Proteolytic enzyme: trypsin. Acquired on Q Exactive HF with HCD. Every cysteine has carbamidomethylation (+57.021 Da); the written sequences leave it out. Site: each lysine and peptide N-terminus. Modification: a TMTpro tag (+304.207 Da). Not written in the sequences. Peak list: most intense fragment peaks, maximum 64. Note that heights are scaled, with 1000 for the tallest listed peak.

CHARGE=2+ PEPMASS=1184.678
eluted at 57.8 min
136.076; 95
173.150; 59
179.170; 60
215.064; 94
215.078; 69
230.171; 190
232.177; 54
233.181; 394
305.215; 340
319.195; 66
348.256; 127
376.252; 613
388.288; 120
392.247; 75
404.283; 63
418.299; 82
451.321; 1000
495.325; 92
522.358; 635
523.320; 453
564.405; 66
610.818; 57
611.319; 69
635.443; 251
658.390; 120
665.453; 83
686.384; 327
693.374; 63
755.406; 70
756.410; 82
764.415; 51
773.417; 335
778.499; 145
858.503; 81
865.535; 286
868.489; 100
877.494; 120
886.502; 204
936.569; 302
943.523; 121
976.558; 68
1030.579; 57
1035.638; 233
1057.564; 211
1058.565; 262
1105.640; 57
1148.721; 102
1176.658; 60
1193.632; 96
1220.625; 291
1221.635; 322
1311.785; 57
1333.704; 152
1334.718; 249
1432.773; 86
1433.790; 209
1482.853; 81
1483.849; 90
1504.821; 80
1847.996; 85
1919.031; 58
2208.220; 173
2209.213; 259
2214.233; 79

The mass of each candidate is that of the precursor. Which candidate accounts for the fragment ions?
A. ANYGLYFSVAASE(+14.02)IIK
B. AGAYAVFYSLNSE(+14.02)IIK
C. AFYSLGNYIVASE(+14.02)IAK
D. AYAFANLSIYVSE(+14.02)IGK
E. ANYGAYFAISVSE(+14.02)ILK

Answer: C (AFYSLGNYIVASE(+14.02)IAK). Ion matches (b and y): 6 for A, 3 for B, 20 for C, 2 for D and 4 for E.

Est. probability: 90%
What each peak is: [(136.076, "imm. Y"), (305.215, "cleaved tag"), (348.256, "a1+"), (376.252, "b1+"), (451.321, "y1+"), (495.325, "a2+"), (522.358, "y2+"), (523.320, "b2+"), (635.443, "y3+"), (658.390, "a3+"), (686.384, "b3+"), (755.406, "b4-H2O+"), (773.417, "b4+"), (778.499, "y4+"), (858.503, "a5+"), (865.535, "y5+"), (868.489, "b5-H2O+"), (886.502, "b5+"), (936.569, "y6+"), (943.523, "b6+"), (1035.638, "y7+"), (1057.564, "b7+"), (1058.565, "b7+ 13C"), (1148.721, "y8+"), (1220.625, "b8+"), (1221.635, "b8+ 13C"), (1311.785, "y9+"), (1333.704, "b9+"), (1432.773, "b10+"), (1482.853, "y11+"), (1483.849, "y11+ 13C")]